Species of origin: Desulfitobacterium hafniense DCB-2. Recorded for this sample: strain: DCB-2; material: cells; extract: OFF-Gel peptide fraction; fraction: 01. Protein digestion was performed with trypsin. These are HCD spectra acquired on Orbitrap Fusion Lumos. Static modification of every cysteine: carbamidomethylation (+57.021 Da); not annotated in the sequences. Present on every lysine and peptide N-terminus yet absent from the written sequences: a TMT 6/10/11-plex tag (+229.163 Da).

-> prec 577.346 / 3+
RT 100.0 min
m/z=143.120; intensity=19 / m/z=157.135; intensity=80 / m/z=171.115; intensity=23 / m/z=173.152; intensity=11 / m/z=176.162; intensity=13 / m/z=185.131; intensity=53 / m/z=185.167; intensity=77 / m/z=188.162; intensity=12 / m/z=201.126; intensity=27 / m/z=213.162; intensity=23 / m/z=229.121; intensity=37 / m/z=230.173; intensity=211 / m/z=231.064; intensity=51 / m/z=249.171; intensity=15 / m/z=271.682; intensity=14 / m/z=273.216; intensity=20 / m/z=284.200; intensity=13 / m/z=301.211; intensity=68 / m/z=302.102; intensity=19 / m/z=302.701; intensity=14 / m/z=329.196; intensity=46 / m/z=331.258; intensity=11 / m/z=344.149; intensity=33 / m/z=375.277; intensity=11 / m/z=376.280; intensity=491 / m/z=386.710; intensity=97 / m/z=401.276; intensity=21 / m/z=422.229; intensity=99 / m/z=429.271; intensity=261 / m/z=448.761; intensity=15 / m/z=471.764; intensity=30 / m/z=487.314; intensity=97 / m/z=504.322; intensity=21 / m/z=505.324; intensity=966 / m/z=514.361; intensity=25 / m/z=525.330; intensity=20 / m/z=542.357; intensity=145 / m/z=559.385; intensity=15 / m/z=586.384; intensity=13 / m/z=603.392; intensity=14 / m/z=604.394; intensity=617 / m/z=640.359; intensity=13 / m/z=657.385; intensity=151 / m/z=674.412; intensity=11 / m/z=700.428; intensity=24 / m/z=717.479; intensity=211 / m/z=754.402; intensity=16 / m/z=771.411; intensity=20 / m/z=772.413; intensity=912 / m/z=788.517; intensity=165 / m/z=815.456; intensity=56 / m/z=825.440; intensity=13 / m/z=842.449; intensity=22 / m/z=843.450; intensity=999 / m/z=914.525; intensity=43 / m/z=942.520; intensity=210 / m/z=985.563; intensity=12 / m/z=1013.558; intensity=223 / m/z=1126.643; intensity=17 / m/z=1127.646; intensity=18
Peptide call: AQLDDAVALVEK
Est. probability: 99%
PTMs: only the fixed ones
Calculated monoisotopic mass: 1729.0027 Da
Backbone bonds with an ion: 11 of 11
From protein: Phage shock protein A, PspA (Dhaf_3317, B8G2I5)
Residues: 59-70
Observed mass: 1729.016 Da
Order taken from the database: none
Fragment assignments:
143.120	internal AV-CO
157.135	internal AL-CO
171.115	internal AV
185.131	internal AL
185.167	internal LV-CO
201.126	internal LD-CO
213.162	internal LV
229.121	internal LD
230.173	tag ion
231.064	internal DD
273.216	a1
284.200	internal VAL
301.211	b1
302.102	internal DDA
302.701	y3^2
344.149	internal LDD
376.280	y1
401.276	a2
429.271	b2
487.314	y2-H2O
505.324	y2
514.361	a3
525.330	b3-NH3
542.357	b3
586.384	y3-H2O
604.394	y3
640.359	b4-NH3
657.385	b4
717.479	y4
754.402	b5-H2O
772.413	b5
788.517	y5
815.456	a6
825.440	b6-H2O
843.450	b6
914.525	a7
942.520	b7
985.563	a8
1013.558	b8
1126.643	b9
1127.646	b9 M+1